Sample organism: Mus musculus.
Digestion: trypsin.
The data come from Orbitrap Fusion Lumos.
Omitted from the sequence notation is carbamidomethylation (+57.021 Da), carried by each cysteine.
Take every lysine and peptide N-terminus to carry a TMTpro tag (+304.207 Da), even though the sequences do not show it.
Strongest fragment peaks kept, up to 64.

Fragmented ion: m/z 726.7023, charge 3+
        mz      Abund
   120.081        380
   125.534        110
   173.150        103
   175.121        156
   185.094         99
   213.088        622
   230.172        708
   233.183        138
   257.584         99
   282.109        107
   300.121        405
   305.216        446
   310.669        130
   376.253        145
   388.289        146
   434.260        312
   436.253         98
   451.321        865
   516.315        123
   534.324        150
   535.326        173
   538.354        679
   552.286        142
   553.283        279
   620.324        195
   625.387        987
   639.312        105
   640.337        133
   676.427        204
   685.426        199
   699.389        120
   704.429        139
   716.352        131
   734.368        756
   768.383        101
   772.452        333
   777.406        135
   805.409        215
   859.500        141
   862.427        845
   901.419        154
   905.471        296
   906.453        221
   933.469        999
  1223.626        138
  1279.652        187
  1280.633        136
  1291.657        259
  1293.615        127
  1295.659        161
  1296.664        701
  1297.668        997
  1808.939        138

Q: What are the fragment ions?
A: 451.32: y1 +K, 538.35: y2 +S, 625.39: y3 +S, 772.45: y4 +F, 859.50: y5 +S, 434.26: b1 +E, 620.32: b3 +GE, 734.37: b5 +GG, 805.41: b6 +A, 862.43: b7 +G, 933.47: b8 +A, 716.35: b5-H2O, 777.41: a6, 905.47: a8, 185.09: int PD-CO, 213.09: int PD, 282.11: int PDS-H2O, 300.12: int PDS, 120.08: imm(F), 305.22: intact tag

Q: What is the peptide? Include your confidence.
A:
1. EGEGGAGAPDSSSFSSK (confidence 0.99)